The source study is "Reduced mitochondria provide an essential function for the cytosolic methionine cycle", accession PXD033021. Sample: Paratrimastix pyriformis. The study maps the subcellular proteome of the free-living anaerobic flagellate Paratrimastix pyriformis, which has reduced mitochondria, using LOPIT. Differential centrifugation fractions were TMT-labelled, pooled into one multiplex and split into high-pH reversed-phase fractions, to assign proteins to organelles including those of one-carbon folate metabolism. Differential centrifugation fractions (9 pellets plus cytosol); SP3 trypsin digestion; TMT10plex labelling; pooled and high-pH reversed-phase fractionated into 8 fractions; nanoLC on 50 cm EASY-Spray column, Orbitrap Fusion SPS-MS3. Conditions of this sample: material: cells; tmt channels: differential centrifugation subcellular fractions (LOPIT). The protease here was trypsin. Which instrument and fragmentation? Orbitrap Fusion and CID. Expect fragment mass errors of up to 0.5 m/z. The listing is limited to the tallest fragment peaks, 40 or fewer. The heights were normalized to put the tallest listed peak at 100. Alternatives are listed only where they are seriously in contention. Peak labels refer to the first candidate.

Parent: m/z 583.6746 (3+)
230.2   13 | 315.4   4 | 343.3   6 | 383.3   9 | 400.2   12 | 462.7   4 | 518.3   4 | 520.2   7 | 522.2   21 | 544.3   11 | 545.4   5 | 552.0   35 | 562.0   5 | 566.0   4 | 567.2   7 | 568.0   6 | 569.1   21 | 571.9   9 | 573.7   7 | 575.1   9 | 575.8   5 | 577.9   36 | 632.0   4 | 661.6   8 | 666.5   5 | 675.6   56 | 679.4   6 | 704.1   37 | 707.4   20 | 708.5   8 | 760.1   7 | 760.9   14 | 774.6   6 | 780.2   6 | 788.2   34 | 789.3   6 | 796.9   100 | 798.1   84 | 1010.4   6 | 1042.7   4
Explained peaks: 1042.7 (y7), 522.2 (y7^2), 632.0 (y9^2), 704.1 (y11^2), 343.3 (b1), 544.3 (b4), 707.4 (b5), 788.2 (b11^2), 679.4 (a5), 383.3 (y3-17 or b2-17), 400.2 (y3 or b2), 675.6 (y10^2 or b9^2), 577.9 (p-18^3), 545.4 (b4+i), 708.5 (b5+i)
Suggested sequence: [TMT6plex]-LGSGYPSTK[TMT6plex]PQR
Confidence: 0.99
Elemental formula: C72[13C]8H131N19[15N]2O22
Calculated mass: 1747.9987 Da
Bond coverage: 5 of 11
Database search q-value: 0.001
Residues the ladder does not order: G2-S3, P6-Q11